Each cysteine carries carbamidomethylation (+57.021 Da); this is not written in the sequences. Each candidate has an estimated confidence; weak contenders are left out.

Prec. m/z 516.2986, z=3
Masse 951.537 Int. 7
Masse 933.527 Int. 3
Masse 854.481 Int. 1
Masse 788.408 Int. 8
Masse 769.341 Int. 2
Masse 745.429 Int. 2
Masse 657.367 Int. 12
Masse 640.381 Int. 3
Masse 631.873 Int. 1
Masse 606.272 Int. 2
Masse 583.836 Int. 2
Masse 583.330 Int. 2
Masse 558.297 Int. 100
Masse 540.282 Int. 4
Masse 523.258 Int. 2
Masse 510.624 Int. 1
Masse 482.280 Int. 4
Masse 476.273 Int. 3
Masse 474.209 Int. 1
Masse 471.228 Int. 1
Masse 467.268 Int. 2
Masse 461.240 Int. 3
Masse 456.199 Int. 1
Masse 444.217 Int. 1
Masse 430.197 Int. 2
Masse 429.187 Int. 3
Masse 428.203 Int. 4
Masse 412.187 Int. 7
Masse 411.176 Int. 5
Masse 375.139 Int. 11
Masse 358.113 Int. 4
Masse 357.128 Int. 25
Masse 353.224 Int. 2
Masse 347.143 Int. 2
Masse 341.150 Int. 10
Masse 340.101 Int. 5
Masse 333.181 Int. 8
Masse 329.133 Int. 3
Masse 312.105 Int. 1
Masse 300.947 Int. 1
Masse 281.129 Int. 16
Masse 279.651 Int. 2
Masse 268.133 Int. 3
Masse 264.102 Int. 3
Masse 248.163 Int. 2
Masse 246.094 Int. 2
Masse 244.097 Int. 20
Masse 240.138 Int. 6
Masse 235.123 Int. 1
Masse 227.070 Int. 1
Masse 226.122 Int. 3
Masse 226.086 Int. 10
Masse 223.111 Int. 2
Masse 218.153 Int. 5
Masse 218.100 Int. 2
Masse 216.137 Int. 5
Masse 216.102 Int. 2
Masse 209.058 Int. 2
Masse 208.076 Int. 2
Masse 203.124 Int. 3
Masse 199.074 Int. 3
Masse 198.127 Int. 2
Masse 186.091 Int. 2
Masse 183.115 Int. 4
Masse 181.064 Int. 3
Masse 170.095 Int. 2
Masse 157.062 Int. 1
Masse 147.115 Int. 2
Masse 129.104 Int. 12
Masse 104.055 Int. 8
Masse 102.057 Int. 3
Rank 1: GQ[-17.0265]VLSKPGTITPHTK
Conf.: long shot
Not ruled out: nothing close
Neutral mass: 1545.874 Da
Peak identities:
| m/z | ion |
|---|---|
| 129.104 | y1-H2O |
| 951.537 | y9 |
| 240.138 | a3 |
| 482.280 | y4 |
| 476.273 | y9^2+ |
| 268.133 | b3 |
| 640.381 | y12^2+ |
| 933.527 | y9-H2O |
| 583.836 | y11^2+ |
| 583.330 | y5 |
| 147.115 | y1 |
| 467.268 | y9-H2O^2+ |
| 248.163 | y2 |
| 745.429 | y14^2+ |
| 510.624 | parent-NH3^3+ |
| 854.481 | y8 |
| 631.873 | y12-NH3^2+ |

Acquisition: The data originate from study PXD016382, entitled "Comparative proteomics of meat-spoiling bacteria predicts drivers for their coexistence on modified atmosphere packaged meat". Sample conditions: material: bacterial cells; medium: meat simulation medium; time: exponential growth phase. Proteolytic enzyme: trypsin. Fragment spectra were generated by HCD and measured on Q Exactive HF-X.